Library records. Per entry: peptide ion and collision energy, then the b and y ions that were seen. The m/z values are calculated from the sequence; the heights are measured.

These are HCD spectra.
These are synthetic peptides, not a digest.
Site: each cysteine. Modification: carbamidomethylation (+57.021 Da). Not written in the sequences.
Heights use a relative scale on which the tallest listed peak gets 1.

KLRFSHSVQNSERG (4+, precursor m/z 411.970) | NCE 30
(224.611,0.10) y4 2+
(232.140,0.17) y2
(286.164,0.09) b7 3+
(319.187,0.04) b8 3+
(361.183,0.52) y3
(361.873,0.09) b9 3+
(385.227,0.44) b6 2+
(395.196,0.04) y7 2+
(428.743,0.80) b7 2+
(448.215,0.76) y4
(478.277,0.70) b8 2+
(542.307,0.34) b9 2+
(562.258,1.00) y5
(599.328,0.15) b10 2+
(690.317,0.29) y6

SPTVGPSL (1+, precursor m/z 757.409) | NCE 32
(185.092,0.38) b2
(219.134,0.16) y2
(286.140,0.54) b3
(316.187,1.00) y3
(373.208,0.83) y4
(385.208,0.24) b4
(442.230,0.40) b5
(472.277,0.30) y5
(573.324,0.03) y6
(626.314,0.05) b7
(670.377,0.11) y7

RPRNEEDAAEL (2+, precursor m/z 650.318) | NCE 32
(132.102,0.03) y1
(254.161,0.07) b2
(261.145,0.02) y2
(327.178,0.05) b5 2+
(391.699,0.10) b6 2+
(410.262,0.02) b3
(449.212,1.00) b7 2+
(484.731,0.12) b8 2+
(520.249,0.17) b9 2+
(524.305,0.01) b4
(584.771,0.60) b10 2+
(653.348,0.02) b5
(1039.492,0.02) b9
(1046.475,0.07) y9
(1143.528,0.05) y10

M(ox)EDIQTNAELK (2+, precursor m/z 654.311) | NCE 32
(147.113,0.26) y1
(260.197,0.42) y2
(277.085,0.65) b2
(389.239,0.13) y3
(392.112,1.00) b3
(402.217,0.02) y7 2+
(460.277,0.19) y4
(505.196,0.17) b4
(574.320,0.28) y5
(633.255,0.05) b5
(675.367,0.80) y6
(734.303,0.02) b6
(803.426,0.78) y7
(848.345,0.01) b7
(916.510,0.50) y8
(919.383,0.01) b8
(1031.537,0.72) y9
(1160.579,0.17) y10